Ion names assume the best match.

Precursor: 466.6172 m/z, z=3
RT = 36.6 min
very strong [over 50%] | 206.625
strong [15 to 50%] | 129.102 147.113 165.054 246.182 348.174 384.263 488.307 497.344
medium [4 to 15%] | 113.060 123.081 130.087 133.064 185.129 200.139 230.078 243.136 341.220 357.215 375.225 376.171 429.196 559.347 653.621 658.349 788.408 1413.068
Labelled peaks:
* 147.113 = y1
* 246.182 = y2
* 375.225 = y3
* 488.307 = y4
* 559.347 = y5
* 788.408 = y7
* 200.139 = b2
* 384.263 = b4
* 497.344 = b5
* 129.102 = y1-H2O
* 130.087 = y1-NH3
* 357.215 = y3-H2O
* 185.129 = IA internal
* 230.078 = ND internal
* 243.136 = LE internal
* 341.220 = LIN internal
* 429.196 = DALE internal
Top candidate: AKIALINDALEVK, probability 99%
Mods: none | Calculated monoisotopic mass: 1396.8290 Da | Error: +0.6 ppm | Matched intensity: 59% | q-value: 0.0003 | Species: Pyrococcus furiosus | Measured neutral mass: 1396.830 Da

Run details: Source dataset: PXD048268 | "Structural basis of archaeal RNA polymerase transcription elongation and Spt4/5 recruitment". Material from Pyrococcus furiosus was analysed. Conditions of this sample: strain: HisOnly; material: His-tag affinity eluate from cell lysate; genotype: plasmid expressing 6xHis-tag only; treatment: pulldown bait: His-tag only (control); time: 12 hours growth; medium: half-strength SME with yeast extract, peptone, pyruvate; setting: 95 °C, anaerobic. Protein cleavage by trypsin. MS used: Q Exactive HF.